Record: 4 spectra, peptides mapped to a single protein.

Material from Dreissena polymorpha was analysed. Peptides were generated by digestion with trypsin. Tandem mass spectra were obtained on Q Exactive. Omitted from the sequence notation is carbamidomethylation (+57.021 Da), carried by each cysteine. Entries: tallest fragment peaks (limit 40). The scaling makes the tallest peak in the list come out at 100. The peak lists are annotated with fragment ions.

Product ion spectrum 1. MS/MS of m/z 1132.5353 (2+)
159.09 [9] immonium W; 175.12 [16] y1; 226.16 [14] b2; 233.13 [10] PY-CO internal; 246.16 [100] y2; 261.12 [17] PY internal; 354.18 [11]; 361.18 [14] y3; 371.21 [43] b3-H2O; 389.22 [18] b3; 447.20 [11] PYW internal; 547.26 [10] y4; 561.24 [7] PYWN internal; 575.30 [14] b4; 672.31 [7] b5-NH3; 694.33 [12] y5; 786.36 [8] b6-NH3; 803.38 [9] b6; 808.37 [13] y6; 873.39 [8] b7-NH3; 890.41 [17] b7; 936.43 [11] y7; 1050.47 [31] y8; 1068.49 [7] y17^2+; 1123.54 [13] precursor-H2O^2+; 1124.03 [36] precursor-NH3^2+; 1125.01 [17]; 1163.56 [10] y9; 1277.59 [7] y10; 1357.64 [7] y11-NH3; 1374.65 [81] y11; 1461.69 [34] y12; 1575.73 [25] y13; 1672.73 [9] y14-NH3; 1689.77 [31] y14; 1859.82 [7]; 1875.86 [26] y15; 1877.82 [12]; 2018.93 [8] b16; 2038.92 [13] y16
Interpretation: KPYWNNSPNINQNFWDAR (confidence 0.99)

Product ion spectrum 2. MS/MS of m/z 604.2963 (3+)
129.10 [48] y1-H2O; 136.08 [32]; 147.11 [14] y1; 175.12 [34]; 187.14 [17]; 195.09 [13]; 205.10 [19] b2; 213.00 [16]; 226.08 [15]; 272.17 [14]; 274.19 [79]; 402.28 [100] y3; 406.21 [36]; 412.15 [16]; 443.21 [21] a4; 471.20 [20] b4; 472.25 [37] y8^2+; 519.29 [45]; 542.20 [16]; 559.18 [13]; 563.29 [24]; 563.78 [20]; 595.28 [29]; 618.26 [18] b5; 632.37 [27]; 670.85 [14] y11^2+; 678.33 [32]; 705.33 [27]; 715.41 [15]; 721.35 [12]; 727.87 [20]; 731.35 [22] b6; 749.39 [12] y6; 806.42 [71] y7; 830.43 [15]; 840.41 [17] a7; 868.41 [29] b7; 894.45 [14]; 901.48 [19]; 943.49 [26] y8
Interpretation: FGEHFLHHGTMDVRK (confidence 0.99)

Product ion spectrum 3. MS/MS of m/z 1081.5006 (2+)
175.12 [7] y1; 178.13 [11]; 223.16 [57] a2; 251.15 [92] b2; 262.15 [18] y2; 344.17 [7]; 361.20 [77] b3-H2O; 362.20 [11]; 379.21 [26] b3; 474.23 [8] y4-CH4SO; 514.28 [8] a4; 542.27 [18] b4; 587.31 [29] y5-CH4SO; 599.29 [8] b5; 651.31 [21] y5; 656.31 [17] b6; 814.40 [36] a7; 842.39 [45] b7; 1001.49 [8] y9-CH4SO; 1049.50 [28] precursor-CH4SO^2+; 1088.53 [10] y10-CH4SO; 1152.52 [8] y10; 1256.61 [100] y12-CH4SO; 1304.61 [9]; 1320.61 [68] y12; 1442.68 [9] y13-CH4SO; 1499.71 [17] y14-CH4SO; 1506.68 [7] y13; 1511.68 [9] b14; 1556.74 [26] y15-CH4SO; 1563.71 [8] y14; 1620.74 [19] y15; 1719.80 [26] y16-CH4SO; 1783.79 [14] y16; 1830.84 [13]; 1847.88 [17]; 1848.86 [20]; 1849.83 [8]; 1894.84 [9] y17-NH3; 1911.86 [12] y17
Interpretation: HLQYGGWPASGEIDIM[Oxidation]ESR (confidence 0.99)

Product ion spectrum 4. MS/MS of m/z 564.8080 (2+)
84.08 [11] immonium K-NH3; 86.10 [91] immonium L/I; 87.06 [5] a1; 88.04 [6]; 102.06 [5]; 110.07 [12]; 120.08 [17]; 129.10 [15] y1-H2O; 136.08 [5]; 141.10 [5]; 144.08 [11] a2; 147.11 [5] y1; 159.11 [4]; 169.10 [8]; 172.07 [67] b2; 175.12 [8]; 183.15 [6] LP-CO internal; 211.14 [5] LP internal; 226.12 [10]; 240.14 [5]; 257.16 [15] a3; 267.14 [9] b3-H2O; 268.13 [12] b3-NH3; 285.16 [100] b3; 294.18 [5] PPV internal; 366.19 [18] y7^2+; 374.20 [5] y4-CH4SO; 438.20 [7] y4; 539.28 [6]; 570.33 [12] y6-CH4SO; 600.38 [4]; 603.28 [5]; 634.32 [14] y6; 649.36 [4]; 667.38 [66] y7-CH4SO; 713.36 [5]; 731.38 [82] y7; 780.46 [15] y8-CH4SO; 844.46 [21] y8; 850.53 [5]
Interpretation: NGILPPVM[Oxidation]SGK (confidence 0.99)

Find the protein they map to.
GH16 domain-containing protein (DPMN_188878, A0A9D4DRI8).

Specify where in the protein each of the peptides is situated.
FGEHFLHHGTMDVRK (207-221), NGILPPVMSGK (240-250), HLQYGGWPASGEIDIMESR (284-302), KPYWNNSPNINQNFWDAR (432-449).

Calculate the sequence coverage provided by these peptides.
They cover 13% of the protein, 63 of its 473 residues.